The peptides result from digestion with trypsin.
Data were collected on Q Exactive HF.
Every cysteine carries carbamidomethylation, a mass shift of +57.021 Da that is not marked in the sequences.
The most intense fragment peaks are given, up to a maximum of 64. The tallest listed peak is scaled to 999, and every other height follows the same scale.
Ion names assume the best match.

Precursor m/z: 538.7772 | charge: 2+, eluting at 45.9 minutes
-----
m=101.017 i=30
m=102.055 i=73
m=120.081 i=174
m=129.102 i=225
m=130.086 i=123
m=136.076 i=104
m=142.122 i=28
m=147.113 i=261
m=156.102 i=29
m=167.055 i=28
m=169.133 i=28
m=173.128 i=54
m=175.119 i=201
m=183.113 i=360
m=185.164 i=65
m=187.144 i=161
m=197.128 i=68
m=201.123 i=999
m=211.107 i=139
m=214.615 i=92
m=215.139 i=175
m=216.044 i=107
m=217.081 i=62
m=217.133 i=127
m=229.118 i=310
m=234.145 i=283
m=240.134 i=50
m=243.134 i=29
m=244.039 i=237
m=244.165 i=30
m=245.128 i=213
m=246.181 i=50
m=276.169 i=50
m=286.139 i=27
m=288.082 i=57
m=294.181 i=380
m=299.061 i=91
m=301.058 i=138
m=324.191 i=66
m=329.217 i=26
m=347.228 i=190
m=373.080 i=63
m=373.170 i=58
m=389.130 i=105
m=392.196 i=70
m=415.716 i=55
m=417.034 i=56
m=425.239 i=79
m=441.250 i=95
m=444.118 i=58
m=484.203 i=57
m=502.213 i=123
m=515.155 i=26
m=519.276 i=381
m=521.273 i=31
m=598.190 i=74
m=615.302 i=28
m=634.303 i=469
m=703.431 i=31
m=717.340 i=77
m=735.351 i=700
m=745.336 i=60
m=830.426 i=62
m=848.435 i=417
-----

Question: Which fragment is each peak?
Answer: 201.123 -> a2, 735.351 -> y7, 634.303 -> y6, 848.435 -> y8, 519.276 -> y5, 229.118 -> b2, 234.145 -> y2, 147.113 -> y1, 129.102 -> y1-H2O, 347.228 -> y3, 215.139 -> internal-LT, 187.144 -> internal-LT-CO, 211.107 -> b2-H2O, 130.086 -> y1-NH3, 389.130 -> internal-TN(+0.98)GD, 425.239 -> b4-H2O, 717.340 -> y7-H2O, 102.055 -> a1, 197.128 -> internal-LT-H2O, 324.191 -> b3-H2O, 830.426 -> y8-H2O, 217.081 -> internal-TN(+0.98), 373.170 -> internal-GDIS, 288.082 -> internal-N(+0.98)GD, 415.716 -> y8-H2O++, 615.302 -> b6, 286.139 -> internal-GDI, 329.217 -> y3-H2O

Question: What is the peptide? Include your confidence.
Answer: EVLTN(+0.98)GDISK (very high)

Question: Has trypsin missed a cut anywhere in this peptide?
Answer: Zero.

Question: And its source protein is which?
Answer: Otoancorin (Otoa, A0A2B4SUC9), residues 898 to 907.

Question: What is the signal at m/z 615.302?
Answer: For m/z 615.302, the assignment is b6: the first 6 residues (EVLTNG), charge 1+.

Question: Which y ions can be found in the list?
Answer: y1, y2, y3, y5, y6, y7 and y8.